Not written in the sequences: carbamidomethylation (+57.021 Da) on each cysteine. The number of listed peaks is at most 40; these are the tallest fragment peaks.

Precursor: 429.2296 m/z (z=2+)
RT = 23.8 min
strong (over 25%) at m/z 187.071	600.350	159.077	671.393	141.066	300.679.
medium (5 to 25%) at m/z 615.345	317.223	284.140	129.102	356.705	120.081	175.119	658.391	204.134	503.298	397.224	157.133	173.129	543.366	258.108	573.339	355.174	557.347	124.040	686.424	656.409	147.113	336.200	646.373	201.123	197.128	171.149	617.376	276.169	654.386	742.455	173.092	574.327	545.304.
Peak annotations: 147.113 (y1 +K) | 204.134 (y2 +G) | 503.298 (y4 +WL) | 600.350 (y5 +P) | 300.679 (y5++) | 671.393 (y6 +A) | 336.200 (y6++) | 187.071 (b2 +GE) | 258.108 (b3 +A) | 129.102 (y1-H2O) | 159.077 (a2) | 284.140 (int(PW)) | 355.174 (int(APW)) | 397.224 (int(PWL))
Peptide call: GEAPWLGK - firm, 99%
Mods: none
Theoretical neutral mass: 856.4443 Da
Precursor error: +0.4 ppm
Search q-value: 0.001
Protein: Zinc finger protein 37 homolog (ZFP37, Q9Y6Q3)
Precursor neutral mass: 856.445 Da

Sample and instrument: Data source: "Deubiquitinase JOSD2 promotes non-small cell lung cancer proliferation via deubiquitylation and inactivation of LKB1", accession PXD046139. The specimen is from Homo sapiens. The digestion used trypsin. Fragmentation by HCD; spectra measured on Q Exactive Plus.